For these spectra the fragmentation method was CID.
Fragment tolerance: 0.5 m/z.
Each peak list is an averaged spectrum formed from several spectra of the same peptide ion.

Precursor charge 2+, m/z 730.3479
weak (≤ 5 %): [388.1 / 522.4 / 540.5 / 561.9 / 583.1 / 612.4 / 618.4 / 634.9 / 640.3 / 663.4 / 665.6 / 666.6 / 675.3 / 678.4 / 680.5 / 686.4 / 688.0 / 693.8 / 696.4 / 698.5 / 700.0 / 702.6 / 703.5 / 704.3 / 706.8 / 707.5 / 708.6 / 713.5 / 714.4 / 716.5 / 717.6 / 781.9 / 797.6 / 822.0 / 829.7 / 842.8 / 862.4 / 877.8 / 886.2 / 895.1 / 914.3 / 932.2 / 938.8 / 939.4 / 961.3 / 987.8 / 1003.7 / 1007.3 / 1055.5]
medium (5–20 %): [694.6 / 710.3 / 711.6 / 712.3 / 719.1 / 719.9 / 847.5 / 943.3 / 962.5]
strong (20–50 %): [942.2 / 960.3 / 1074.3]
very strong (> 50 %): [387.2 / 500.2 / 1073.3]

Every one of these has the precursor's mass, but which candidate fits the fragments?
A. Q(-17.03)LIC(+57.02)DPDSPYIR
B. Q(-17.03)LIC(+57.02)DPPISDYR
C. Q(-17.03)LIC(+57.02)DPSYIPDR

The answer is C. Totals of matched b and y ions: 7 for A, 8 for B and 12 for C.

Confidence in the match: confident
Annotated peaks:
y3+: 387.2
y4+: 500.2
y5+: 663.4
y7+: 847.5
y8+: 962.5
b6+: 710.3
b8+: 960.3
b9+: 1073.3
b9-H2O+: 1055.5
y3+ isotope: 388.1
b8+ isotope: 961.3
b9+ isotope: 1074.3